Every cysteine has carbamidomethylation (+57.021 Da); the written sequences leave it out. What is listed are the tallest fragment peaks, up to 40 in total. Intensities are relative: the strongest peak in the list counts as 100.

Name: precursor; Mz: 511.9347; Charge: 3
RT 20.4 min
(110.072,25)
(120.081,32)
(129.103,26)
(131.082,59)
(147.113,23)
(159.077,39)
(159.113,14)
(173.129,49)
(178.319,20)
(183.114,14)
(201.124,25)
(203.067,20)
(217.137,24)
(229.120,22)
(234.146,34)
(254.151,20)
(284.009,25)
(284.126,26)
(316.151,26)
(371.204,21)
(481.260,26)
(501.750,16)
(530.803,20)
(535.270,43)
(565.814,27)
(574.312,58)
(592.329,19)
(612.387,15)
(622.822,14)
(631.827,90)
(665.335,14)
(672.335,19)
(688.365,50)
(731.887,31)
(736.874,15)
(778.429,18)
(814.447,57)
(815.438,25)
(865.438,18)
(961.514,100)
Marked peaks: 147.11 (y1); 234.15 (y2); 371.20 (y3); 612.39 (y5); 814.45 (y7); 961.51 (y8); 481.26 (y8(2+)); 574.31 (y10(2+)); 631.83 (y11(2+)); 688.37 (y12(2+)); 731.89 (y13(2+)); 159.08 (b2); 129.10 (y1-H2O); 622.82 (y11-H2O(2+)); 254.15 (b3-H2O); 131.08 (a2); 173.13 (int. SL-CO); 183.11 (int. SL-H2O); 201.12 (int. SL); 203.07 (int. DS); 229.12 (int. LD); 316.15 (int. SLD); 110.07 (imm. H); 120.08 (imm. F)
Leading candidate: ASLDSVFSDKLHSK (99%)
Mods: none | Elemental formula: C67H108N18O23 | Calculated mass: 1532.7835 Da | Precursor error: -0.8 ppm | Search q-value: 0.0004 | Protein match: Lysine-specific demethylase RSBN1L (RSBN1L, Q6PCB5) | Location: 733-746 | Species: Homo sapiens | Measured neutral mass: 1532.782 Da

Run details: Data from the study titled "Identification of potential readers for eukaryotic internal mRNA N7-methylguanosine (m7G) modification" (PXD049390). The sample analysed here came from Homo sapiens. The study looks for proteins that preferentially bind internal N7-methylguanosine (m7G) in mRNA. Biotinylated in vitro transcribed RNA probes carrying unmodified G or m7G were incubated with HepG2 cell lysate, and the streptavidin pull-downs were analysed by gel-fractionated protein mass spectrometry, one sample per probe split into 10 gel bands. Experimental condition: strain: HepG2; material: cell lysate; extract: biotinylated RNA probe streptavidin pull-down; fraction: gel band 03. For digestion, trypsin was used. MS/MS acquired on Orbitrap Fusion Lumos.